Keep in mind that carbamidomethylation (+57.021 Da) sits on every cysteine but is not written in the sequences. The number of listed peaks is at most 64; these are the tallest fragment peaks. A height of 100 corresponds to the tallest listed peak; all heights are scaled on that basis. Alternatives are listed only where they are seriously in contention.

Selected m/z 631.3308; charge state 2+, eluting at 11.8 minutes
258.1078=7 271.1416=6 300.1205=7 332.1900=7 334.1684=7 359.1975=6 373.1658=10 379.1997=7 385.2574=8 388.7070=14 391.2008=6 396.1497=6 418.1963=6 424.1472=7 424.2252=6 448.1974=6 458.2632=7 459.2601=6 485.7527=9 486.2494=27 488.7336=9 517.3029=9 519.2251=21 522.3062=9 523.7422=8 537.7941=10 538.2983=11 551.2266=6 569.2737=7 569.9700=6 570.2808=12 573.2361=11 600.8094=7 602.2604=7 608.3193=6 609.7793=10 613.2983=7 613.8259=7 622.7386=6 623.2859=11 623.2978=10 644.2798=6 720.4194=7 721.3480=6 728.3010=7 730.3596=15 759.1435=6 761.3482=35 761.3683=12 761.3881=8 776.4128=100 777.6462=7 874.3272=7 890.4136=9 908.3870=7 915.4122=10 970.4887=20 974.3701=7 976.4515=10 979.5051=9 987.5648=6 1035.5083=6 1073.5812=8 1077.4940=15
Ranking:
- TSSPIPAQHAPR | 35%
Measured neutral mass: 1260.647 Da
Interpreted peaks: 608.3193 is y(5), 776.4128 is y(7), 388.7070 is y(7)²⁺, 1073.5812 is y(10), 373.1658 is b(4), 486.2494 is b(5), 258.1078 is b(3)-H2O

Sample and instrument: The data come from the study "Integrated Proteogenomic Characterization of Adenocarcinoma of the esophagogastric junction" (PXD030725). The sample comes from Homo sapiens. Sample conditions: material: esophagogastric junction tissue. enzyme=trypsin. The mass spectrometer was autoflex.